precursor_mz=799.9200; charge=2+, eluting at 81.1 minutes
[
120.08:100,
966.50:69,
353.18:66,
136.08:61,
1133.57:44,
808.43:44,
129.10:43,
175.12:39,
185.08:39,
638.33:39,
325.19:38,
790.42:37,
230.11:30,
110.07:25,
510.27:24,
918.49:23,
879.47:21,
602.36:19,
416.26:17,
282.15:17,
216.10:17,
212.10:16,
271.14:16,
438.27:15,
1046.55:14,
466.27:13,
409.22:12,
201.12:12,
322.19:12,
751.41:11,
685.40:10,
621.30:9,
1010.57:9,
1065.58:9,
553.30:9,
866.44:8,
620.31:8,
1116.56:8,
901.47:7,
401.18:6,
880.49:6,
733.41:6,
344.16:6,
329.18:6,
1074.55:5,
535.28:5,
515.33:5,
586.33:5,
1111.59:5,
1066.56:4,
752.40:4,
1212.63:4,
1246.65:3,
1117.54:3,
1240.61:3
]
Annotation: [(175.12, "y1"), (282.15, "b3"), (325.19, "a4"), (329.18, "int ISQ"), (344.16, "int SQQ"), (353.18, "b4"), (401.18, "int SQQG"), (416.26, "y3"), (438.27, "a5"), (466.27, "b5"), (515.33, "y4"), (535.28, "b6-H2O"), (553.30, "b6"), (602.36, "y5"), (733.41, "y6"), (790.42, "y7"), (866.44, "b9"), (918.49, "y8"), (1046.55, "y9"), (1116.56, "y10-NH3"), (1133.57, "y10"), (1246.65, "y11")]
Candidate sequences:
1. (-17.03)-QLGAISQQGMSVQLR	confident, 99%
Modifications: cyclisation to pyroglutamate on the N-terminus; Calculated monoisotopic mass: 1597.8246 Da; Bond coverage: 11 of 14; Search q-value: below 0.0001; Protein: Nuclear receptor corepressor 2 (Ncor2, Q9WU42); Protein positions: 1126-1140; Taxon: Mus musculus

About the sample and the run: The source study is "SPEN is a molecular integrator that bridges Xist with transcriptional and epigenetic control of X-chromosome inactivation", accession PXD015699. Biological source: Mus musculus. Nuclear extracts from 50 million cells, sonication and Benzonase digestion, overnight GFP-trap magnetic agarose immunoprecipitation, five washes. Cleavage enzyme: trypsin. Mass spectrometer Q Exactive HF-X, fragmentation HCD.